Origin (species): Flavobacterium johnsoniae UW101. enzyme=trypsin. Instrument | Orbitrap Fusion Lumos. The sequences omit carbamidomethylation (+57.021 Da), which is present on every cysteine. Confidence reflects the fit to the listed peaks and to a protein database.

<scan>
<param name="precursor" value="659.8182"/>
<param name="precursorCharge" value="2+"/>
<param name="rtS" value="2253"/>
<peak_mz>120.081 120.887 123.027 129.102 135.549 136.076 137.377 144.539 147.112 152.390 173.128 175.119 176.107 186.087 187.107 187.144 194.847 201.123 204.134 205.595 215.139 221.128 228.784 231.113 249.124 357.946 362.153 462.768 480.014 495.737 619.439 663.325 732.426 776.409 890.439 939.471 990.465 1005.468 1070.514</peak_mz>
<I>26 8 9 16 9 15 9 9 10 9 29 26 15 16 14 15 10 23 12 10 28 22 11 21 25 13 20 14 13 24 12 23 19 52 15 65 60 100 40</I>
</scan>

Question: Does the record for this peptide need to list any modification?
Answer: No.

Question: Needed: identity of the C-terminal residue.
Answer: It is arginine (R).

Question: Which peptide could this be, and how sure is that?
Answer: {"FTMYICNLTR": "99%"}

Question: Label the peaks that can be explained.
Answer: y1 +R (175.119), y5 (663.325), y6 +I (776.409), y7 +Y (939.471), y8 +M (1070.514), b2 +FT (249.124), b2-18 (231.113), b3-18 (362.153), a2 (221.128), immonium F (120.081), immonium Y (136.076)